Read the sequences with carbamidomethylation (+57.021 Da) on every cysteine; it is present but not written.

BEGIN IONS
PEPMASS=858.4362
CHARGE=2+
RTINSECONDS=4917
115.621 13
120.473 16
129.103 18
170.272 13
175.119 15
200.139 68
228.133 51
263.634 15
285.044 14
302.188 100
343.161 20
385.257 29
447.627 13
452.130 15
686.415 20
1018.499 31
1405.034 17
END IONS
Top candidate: NIDIELGCDSLTPIR
P(correct): 90%
Runners-up: none close
Mods: only the fixed ones; Molecular formula: C72H122N20O26S; Intensity explained: 50%; Cleavages seen: 6 of 14; Source protein: NAD-dependent epimerase/dehydratase domain-containing protein (PTTT1_LOCUS6302, A0A8J9SP43); Precursor neutral mass: 1714.858 Da
Ion assignments:
m/z 175.119: y1
m/z 200.139: a2
m/z 228.133: b2
m/z 343.161: b3
m/z 385.257: y3
m/z 686.415: y6
m/z 1018.499: y9

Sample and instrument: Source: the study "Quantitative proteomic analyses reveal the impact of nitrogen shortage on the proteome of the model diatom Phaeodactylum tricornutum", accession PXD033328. Sample from Phaeodactylum tricornutum. Experimental condition: strain: Pt1 CCMP2561; material: cells; time: 7 days. Proteolysis was carried out with trypsin. These are HCD spectra acquired on Q Exactive HF.